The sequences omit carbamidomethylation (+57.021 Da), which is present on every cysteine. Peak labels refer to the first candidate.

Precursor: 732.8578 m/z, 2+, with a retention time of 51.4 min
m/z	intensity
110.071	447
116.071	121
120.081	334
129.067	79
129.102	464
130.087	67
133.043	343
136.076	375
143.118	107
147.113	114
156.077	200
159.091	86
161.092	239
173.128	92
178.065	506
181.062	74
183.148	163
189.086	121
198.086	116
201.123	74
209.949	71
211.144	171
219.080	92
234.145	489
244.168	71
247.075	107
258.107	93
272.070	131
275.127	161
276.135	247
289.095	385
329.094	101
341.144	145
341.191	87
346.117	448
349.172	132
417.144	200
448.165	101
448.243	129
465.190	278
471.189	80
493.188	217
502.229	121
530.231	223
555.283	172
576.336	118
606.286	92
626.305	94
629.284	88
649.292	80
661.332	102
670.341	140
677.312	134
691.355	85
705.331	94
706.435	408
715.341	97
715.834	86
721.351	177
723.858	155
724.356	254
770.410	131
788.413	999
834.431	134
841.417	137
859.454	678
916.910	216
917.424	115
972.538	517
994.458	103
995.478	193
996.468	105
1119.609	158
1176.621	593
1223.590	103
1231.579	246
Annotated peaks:
788.413	y7
859.454	y8
1176.621	y11
972.538	y9
234.145	y2
129.102	y1-H2O
346.117	b3
289.095	b2
133.043	a1
120.081	imm F
465.190	a4
724.356	p-NH3++
1231.579	b11
493.188	b4
1119.609	y10
723.858	p-H2O++
677.312	b6
349.172	y3
272.070	b2-NH3
770.410	y7-H2O
448.243	y4
576.336	y5
147.113	y1
329.094	b3-NH3
691.355	y6
130.087	y1-NH3
ID: CQGFLAPDKVDSK [very strong]
Modified residues: only the fixed ones
Chemical formula: C63H101N17O21S
Precursor mass error: -4.7 ppm
Matched intensity: 51%
Backbone bonds with an ion: 11 of 12
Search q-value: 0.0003
Neutral mass: 1463.701 Da
Termini: one end was not made by the enzyme

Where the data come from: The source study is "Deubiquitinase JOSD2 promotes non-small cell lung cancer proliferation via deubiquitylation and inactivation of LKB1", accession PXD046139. The sample was taken from Homo sapiens. Experimental condition: material: cell lysate affinity pull-down. Proteins were digested with trypsin. The peptide ions were fragmented by HCD; the mass spectrometer was Q Exactive Plus.